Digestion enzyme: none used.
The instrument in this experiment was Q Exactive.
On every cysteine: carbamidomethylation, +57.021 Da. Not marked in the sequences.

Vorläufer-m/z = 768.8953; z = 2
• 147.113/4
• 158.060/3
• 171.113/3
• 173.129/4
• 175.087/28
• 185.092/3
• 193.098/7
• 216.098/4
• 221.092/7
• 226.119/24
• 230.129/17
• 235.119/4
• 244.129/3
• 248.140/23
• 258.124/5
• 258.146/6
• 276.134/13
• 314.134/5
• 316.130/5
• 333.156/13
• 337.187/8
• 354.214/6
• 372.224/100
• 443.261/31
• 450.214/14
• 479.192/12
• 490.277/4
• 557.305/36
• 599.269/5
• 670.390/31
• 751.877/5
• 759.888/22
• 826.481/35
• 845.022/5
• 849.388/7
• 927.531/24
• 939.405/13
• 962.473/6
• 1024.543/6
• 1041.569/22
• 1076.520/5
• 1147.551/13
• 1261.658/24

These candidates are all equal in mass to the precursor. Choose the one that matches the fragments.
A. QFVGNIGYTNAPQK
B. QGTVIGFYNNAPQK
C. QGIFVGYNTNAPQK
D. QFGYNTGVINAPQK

QFGYNTGVINAPQK, option D.

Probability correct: 99%
Peak annotations: 147.113: y1; 372.224: y3; 443.261: y4; 557.305: y5; 670.390: y6; 826.481: y8; 927.531: y9; 1041.569: y10; 1261.658: y12; 276.134: b2; 333.156: b3; 258.146: y2-NH3; 354.214: y3-H2O; 1024.543: y10-NH3; 258.124: b2-H2O; 316.130: b3-NH3; 479.192: b4-NH3; 849.388: b8-H2O; 962.473: b9-H2O; 1076.520: b10-H2O; 1147.551: b11-H2O; 248.140: a2; 759.888: precursor-H2O++; 193.098: int. GY-CO; 216.098: int. NT; 221.092: int. GY; 226.119: int. PQ